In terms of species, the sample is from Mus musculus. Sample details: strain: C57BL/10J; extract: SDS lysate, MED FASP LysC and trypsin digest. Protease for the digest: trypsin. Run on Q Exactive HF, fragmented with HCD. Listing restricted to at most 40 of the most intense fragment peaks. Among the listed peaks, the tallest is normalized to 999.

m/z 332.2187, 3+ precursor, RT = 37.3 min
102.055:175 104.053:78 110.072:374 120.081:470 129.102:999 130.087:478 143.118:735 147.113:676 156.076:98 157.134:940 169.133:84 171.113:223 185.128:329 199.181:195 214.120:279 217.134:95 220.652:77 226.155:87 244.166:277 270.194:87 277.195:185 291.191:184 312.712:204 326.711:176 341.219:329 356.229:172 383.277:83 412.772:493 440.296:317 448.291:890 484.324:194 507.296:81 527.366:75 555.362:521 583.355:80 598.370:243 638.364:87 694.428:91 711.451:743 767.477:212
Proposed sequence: VAIIRTPPK
Match confidence: 99%
Not ruled out: none in contention
Elemental formula: C46H83N13O11 | Theoretical neutral mass: 993.6335 Da | Share of listed intensity explained: 68% | Species: Mus musculus | Residues whose order the peaks leave open: none
Explained peaks:
102.055 175 ?
104.053 78 ?
110.072 374 ?
120.081 470 ?
129.102 999 y1-H2O
130.087 478 y1-NH3
143.118 735 a2
147.113 676 y1
156.076 98 ?
157.134 940 int(AI-CO)
169.133 84 ?
171.113 223 b2
185.128 329 int(AI)
199.181 195 ?
214.120 279 ?
217.134 95 ?
220.652 77 ?
226.155 87 y2-H2O
244.166 277 y2
270.194 87 int(IR)
277.195 185 b5++
291.191 184 ?
312.712 204 ?
326.711 176 ?
341.219 329 y3
356.229 172 y6++
383.277 83 int(IIR)
412.772 493 y7++
440.296 317 ?
448.291 890 y8++
484.324 194 int(IIRT)
507.296 81 ?
527.366 75 ?
555.362 521 ?
583.355 80 ?
598.370 243 y5
638.364 87 ?
694.428 91 y6-NH3
711.451 743 y6
767.477 212 ?